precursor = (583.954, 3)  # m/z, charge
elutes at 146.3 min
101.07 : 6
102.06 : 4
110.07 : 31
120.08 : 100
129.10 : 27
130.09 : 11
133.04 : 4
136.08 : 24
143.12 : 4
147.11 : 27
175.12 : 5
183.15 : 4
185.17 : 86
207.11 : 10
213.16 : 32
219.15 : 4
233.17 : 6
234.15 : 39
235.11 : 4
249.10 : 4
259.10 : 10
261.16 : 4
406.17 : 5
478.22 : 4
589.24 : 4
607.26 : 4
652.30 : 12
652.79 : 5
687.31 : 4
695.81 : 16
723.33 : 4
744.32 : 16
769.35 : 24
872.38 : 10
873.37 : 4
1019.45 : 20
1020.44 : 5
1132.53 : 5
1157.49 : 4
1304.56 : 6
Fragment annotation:
- 147.11: y1
- 234.15: y2
- 607.26: y5
- 744.32: y6
- 872.38: y7
- 1019.45: y8
- 1132.53: y9
- 652.30: y11²⁺
- 695.81: y12²⁺
- 769.35: y13²⁺
- 213.16: b2
- 129.10: y1-H2O
- 130.09: y1-NH3
- 589.24: y5-H2O
- 687.31: y12-NH3²⁺
- 185.17: a2
- 207.11: internal FS-CO
- 233.17: internal LF-CO
- 235.11: internal FS
- 259.10: internal SGN
- 261.16: internal LF
- 406.17: internal FSGN
- 101.07: immonium Q
- 102.06: immonium E
- 110.07: immonium H
- 120.08: immonium F
What it could be:
  IVFSGNLFQHQ(deam)EDSK - 0.99
Intensity explained: 87% | Bond coverage: 10 of 14 | Source protein: Protein Niban 2 (NIBAN2, Q96TA1) | Location: 69-83 | Taxon: Homo sapiens | Observed mass: 1748.840 Da | Residues whose order the peaks leave open: I1-V2, G5-N6, Q11-D13

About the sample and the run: The origin of the sample is Homo sapiens. The sample: material: cells; extract: HLA class I bound peptides (immunoprecipitation); fraction: SCX fraction 3. Fragment ions were generated by HCD.